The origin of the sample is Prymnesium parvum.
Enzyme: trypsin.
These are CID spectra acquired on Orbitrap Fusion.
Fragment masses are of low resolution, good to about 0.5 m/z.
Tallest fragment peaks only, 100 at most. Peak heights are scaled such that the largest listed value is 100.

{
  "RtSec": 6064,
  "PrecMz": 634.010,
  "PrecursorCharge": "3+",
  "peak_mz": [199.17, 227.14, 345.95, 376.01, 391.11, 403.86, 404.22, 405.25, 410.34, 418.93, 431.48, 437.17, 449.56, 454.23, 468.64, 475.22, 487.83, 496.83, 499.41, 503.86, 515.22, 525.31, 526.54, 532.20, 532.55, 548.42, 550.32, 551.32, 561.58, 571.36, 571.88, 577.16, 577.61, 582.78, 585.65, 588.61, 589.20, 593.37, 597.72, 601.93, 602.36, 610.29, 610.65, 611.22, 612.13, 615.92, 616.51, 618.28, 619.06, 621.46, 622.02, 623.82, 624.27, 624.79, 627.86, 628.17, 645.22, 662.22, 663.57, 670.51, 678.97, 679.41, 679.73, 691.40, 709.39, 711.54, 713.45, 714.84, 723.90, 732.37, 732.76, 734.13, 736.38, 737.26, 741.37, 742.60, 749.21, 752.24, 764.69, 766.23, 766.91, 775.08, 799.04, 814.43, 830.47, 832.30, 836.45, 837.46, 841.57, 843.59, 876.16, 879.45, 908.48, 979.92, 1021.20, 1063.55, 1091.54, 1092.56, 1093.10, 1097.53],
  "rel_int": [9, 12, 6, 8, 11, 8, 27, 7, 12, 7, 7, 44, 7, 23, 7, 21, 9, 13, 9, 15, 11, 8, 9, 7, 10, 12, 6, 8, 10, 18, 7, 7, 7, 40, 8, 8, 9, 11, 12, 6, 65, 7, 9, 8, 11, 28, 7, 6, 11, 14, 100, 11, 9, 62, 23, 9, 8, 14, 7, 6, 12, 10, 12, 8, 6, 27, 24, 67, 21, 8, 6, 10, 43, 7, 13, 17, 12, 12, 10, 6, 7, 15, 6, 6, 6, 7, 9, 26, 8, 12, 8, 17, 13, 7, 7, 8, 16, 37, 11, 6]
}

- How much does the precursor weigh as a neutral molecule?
  Take the m/z, subtract 1.00728, multiply what remains by 3, and you get 1899.008 Da.

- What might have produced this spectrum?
  QLLVPQTVLATGGFANDR (confidence 99%)

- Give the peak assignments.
  404.22 = y3 | 405.25 = y3 iso1 | 454.23 = b4 | 475.22 = y4 | 496.83 = b9 2+ | 532.55 = b10 2+ | 551.32 = b5 | 582.78 = b11 2+ | 602.36 = b12-H2O 2+ or y12-H2O 2+ | 611.22 = y12 2+ or b12 2+ | 622.02 = y5 | 628.17 = precursor-H2O 3+ | 679.41 = b6 or y6 | 713.45 = b14 2+ | 714.84 = y14-H2O 2+ | 723.90 = y14 2+ | 736.38 = y7 | 737.26 = y7 iso1 | 749.21 = b15 2+ | 837.46 = y8 | 879.45 = b8 | 908.48 = y9 | 1063.55 = b10

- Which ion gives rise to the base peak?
  m/z 622.02 is y5: the last 5 residues (FANDR), charge 1+.

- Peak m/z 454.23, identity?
  m/z: 454.23 | Ion: b4 | Description: the first 4 residues (QLLV), charge 1+

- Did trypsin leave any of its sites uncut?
  Missed sites: 0.